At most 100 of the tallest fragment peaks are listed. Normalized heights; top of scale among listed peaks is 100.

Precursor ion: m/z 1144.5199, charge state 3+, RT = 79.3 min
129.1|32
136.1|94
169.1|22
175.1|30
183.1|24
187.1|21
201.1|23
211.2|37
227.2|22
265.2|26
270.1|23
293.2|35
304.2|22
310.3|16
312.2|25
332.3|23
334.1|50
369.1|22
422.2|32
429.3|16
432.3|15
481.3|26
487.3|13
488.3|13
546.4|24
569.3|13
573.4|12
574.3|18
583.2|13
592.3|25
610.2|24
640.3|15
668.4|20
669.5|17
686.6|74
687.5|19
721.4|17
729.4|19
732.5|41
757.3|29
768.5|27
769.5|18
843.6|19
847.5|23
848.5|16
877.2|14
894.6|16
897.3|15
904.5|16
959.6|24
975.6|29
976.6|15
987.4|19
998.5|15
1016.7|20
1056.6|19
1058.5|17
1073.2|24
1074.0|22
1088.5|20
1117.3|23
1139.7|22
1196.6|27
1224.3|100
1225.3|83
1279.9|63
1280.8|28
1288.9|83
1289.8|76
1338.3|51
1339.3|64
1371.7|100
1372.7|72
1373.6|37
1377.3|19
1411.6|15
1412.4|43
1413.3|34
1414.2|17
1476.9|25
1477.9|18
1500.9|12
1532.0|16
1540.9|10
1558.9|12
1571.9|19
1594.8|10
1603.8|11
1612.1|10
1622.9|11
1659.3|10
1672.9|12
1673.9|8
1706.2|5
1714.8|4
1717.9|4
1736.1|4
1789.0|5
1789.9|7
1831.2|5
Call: STYEEFVEGTGSLDEDTSLPEGLQDWNKER
Match confidence: near certain
Other candidates: -
PTMs: none; Elemental formula: C147H219N37O58; Theoretical neutral mass: 3430.5325 Da; Error: +1.6 ppm; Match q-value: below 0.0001; From protein: Mitochondrial inner membrane m-AAA protease component AFG3L2 (Afg3l2, Q8JZQ2); Residues: 753-782; Taxon: Mus musculus; Precursor neutral mass: 3430.538 Da
Peaks accounted for: 136.1 = imm. Y; 175.1 = y(1); 304.2 = y(2); 334.1 = b(3)-H2O; 432.3 = y(3); 481.3 = b(4); 488.3 = y(7) 2+; 546.4 = y(4); 573.4 = y(9) 2+; 592.3 = b(5)-H2O; 610.2 = b(5); 686.6 = y(11) 2+; 732.5 = y(5); 757.3 = b(6); 847.5 = y(6); 848.5 = y(6) iso1; 894.6 = y(15) 2+; 975.6 = y(7); 976.6 = y(7) iso1; 1016.7 = y(17) 2+; 1073.2 = y(18) 2+; 1088.5 = y(8); 1224.3 = y(22) 2+; 1288.9 = y(23) 2+; 1338.3 = y(24) 2+; 1371.7 = y(11); 1372.7 = y(11) iso1; 1411.6 = y(25) 2+; 1500.9 = b(27) 2+; 1540.9 = y(27) 2+; 1571.9 = y(13); 1672.9 = y(14) or y(29) 2+

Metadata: The sample analysed here came from Mus musculus. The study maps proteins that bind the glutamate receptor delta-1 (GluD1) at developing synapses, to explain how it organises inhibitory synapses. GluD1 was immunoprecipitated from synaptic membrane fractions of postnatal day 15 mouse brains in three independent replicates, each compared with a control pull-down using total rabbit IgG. Sample details: strain: Swiss; material: brain synaptic membrane fraction; time: postnatal day 15; extract: immunoprecipitation, on-bead tryptic digest. The peptides come from proteins digested with trypsin. Note that the data were acquired on Orbitrap Fusion Lumos with HCD fragmentation. Expect fragment mass errors of up to 0.5 m/z.